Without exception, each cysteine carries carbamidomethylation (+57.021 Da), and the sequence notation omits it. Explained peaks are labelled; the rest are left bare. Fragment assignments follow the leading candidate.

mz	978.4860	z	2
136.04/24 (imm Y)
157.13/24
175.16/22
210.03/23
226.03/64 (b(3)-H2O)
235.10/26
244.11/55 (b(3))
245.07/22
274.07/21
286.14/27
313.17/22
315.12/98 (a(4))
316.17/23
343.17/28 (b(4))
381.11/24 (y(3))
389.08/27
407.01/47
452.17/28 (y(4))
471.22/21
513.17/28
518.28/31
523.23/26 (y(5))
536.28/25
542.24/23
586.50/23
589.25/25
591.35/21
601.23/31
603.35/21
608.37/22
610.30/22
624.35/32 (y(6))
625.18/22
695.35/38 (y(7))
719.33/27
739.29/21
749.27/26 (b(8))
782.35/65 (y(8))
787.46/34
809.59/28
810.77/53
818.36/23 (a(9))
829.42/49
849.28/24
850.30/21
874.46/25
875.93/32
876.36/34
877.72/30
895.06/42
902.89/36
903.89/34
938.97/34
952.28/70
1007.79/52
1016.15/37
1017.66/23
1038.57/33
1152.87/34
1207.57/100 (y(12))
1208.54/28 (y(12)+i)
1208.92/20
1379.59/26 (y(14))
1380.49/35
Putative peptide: VSGVYAGDPSQLSATAAFSK
Conf.: confident
Chemical formula: C86H134N22O30; Theoretical neutral mass: 1954.9636 Da; Precursor mass error: -3.2 ppm; Explained intensity: 32%; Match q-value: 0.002; Protein's organism: Trichodesmium erythraeum; Measured neutral mass: 1954.957 Da; Stretches of unproven order: V1-G3, Y5-A6, G7-D8, P9-L12, F18-K20

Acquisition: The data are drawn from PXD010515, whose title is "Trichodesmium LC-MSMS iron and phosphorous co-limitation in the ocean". Species sampled: Trichodesmium erythraeum IMS101. Experimental condition: strain: IMS101. Proteins were digested with trypsin. Mass spectrometer used: Orbitrap Fusion. Low-resolution MS/MS; allow 0.5 m/z on fragment masses.